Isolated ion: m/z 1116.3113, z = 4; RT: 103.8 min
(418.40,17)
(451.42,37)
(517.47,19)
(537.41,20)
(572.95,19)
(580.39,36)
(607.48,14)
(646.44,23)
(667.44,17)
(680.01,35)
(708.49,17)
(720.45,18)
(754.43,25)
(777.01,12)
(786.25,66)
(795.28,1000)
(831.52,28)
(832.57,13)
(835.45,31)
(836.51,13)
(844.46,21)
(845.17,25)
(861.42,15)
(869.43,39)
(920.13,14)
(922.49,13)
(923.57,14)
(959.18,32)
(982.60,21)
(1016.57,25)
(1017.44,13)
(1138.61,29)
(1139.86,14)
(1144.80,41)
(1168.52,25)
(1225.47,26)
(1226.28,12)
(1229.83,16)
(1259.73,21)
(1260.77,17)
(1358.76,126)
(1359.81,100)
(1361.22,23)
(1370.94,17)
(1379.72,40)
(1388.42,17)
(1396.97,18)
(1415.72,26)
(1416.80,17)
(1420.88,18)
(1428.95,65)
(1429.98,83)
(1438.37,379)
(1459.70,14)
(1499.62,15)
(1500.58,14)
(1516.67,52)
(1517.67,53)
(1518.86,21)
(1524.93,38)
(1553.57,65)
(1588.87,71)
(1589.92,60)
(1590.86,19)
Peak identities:
- 451.42: y1+
- 580.39: y2+
- 754.43: y4+
- 869.43: y5+
- 982.60: y6+
- 1588.87: y12+
- 795.28: y12++
- 844.46: y13++
- 646.44: b3+
- 831.52: b5+
- 1016.57: b7+
- 1144.80: b9+
- 1259.73: b10+
- 1358.76: b11+
- 1415.72: b12+
- 832.57: b5+ M+1
- 1017.44: b7+ M+1
- 1260.77: b10+ M+1
- 1359.81: b11+ M+1
- 1416.80: b12+ M+1
- 1589.92: y12+ M+1
Peptide call: (tmtpro)-IVEGQGQGADVGPSADEVNNNTC(cam)SAVPPEGLLLDSSEK(tmtpro) (99%)
Precursor mass error: +1.3 ppm
Matched intensity: 54%
Bonds covered: 14 of 37
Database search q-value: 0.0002
From protein: Kinesin-like protein KIF1A (KIF1A, Q12756)
Organism: Homo sapiens
Neutral mass: 4461.216 Da

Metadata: The sample under study is from Homo sapiens. The sample: material: cultured cells; health: pancreatic ductal adenocarcinoma (KRAS mutant); extract: total peptides (global proteome); multiplexed conditions: SCH772984 1 uM vs vehicle (DMSO), 1 h and 24 h; fraction: 8. Protease: trypsin. Mass spectrometer: Orbitrap Fusion Lumos. Fragmentation method: CID. MS2 resolution: low (0.5 m/z tolerance).